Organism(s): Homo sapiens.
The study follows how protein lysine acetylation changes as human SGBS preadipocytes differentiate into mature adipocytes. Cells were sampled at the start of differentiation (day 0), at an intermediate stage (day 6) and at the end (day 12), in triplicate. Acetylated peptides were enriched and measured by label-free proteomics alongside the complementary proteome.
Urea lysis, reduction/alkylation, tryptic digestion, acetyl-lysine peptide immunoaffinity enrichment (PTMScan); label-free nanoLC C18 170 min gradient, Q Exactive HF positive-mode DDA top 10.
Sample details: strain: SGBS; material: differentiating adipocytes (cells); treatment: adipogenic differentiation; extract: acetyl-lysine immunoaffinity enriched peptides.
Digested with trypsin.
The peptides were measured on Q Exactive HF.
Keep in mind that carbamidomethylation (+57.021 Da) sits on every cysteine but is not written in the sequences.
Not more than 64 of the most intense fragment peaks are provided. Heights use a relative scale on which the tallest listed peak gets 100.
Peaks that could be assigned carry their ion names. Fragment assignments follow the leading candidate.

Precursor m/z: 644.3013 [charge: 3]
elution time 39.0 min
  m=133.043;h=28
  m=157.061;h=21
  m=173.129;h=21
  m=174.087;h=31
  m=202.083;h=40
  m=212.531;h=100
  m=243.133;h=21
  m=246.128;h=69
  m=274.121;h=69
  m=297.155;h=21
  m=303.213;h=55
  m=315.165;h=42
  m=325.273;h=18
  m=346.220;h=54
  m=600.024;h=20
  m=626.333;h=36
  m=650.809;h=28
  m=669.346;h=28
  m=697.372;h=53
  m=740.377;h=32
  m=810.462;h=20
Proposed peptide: no reliable match